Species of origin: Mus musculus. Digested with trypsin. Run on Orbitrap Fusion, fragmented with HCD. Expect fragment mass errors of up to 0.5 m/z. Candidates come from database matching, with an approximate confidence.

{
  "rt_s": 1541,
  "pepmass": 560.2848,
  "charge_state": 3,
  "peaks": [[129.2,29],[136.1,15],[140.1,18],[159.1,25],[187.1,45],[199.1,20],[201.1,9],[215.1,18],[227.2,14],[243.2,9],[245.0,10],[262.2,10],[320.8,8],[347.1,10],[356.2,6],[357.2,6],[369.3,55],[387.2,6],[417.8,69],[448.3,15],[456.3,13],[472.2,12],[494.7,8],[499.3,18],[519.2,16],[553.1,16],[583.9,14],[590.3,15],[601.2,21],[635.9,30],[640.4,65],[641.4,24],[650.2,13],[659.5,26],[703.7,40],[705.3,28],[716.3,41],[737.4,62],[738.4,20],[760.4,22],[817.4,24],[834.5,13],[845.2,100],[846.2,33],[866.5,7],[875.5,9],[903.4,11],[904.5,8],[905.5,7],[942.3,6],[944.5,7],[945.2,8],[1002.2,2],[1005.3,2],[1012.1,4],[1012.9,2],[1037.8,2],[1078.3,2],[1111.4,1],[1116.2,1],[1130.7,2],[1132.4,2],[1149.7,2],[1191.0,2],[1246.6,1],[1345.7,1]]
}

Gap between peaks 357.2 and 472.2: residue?
That is a gap of 115.0, so it matches aspartate (D) (residue mass 115.0).

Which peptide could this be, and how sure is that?
RSLDEDEPPPSPLAR
Match probability: 99%

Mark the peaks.
129.2 a1 | 227.2 b2-NH3 | 320.8 y6++ | 357.2 b3 | 369.3 y7++ | 417.8 y8++ | 456.3 y4 | 472.2 b4 | 601.2 b5 | 640.4 y6 | 641.4 y6 isotope | 716.3 b6 | 737.4 y7 | 738.4 y7 isotope | 817.4 a7 or y8-NH3 | 834.5 y8 | 845.2 b7 | 846.2 b7 isotope | 942.3 b8

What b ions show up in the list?
b3, b4, b5, b6, b7 and b8.